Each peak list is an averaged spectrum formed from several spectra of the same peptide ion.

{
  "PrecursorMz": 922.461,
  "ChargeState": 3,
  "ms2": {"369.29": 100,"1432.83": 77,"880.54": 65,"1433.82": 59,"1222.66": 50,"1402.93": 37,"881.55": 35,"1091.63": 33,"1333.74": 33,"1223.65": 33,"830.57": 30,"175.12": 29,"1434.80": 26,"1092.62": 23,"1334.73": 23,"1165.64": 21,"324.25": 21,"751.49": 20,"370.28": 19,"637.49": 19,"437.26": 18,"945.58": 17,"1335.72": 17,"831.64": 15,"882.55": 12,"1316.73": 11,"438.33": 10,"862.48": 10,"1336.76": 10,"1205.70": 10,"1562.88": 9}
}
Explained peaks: y3 369.29, y13 1432.83, b7 880.54, y13+i 1433.82, y11 1222.66, b7+i 881.55, b9 1091.63, b11 1333.74, y11+i 1223.65, y7 830.57, y1 175.12, b9+i 1092.62, b11+i 1334.73, y10 1165.64, b2 324.25, b6 751.49, y3+i 370.28, b5 637.49, b3 437.26, y8 945.58, y7+i 831.64, b11-17 1316.73, b7-18 862.48, y11-17 1205.70
ID: HWITVNEPNIEPIGGYDQGYLPPR
Confidence: very strong, 99%
Mods: none
Theoretical neutral mass: 2764.3609 Da
Residues whose order the peaks leave open: H1-W2, T4-V5, P8-N9, I10-E11, P12-I13, G15-Y16, Q18-L21

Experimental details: The sample was sourced from Zea mays. Dissociation method: HCD. Expect fragment mass errors of up to 0.5 m/z.